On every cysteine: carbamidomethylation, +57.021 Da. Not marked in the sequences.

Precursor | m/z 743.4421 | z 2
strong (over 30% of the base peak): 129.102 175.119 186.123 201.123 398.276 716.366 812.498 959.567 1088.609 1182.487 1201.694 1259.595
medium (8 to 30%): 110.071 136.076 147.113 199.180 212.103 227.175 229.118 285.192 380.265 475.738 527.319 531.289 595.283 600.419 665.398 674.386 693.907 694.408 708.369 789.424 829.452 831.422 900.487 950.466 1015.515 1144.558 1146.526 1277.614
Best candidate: VGKLEFPDALLKR
Assignment confidence: almost certain
Mods: none
Elemental formula: C69H116N18O18
Theoretical neutral mass: 1484.8715 Da
Error: -1.2 ppm
Bond coverage: 8 of 12
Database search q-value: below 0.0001
Observed mass: 1484.870 Da
Residues whose order the peaks leave open: P7-D8, A9-K12
Annotated peaks: 175.12 y1, 600.42 y5, 812.50 y7, 959.57 y8, 1088.61 y9, 1201.69 y10, 665.40 y11^2, 693.91 y12^2, 285.19 b3, 398.28 b4, 527.32 b5, 674.39 b6, 380.27 b4-H2O, 129.10 a2, 186.12 int(GK), 199.18 int(LL-CO), 227.18 int(LL), 694.41 y12^2 isotope
Likely interfering peptide: HLESQLNQVPNWDYCAEK (3+), giving 147.11 y1, 595.28 b5, 708.37 b6, 950.47 b8, 1182.49 y9

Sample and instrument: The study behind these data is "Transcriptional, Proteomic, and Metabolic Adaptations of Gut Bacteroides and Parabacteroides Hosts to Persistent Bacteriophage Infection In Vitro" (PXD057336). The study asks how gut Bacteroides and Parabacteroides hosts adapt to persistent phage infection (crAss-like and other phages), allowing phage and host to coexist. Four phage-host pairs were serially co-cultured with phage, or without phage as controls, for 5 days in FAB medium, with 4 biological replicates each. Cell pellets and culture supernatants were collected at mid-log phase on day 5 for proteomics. The digestion used trypsin. How were the spectra acquired? On Orbitrap Exploris 480, using HCD.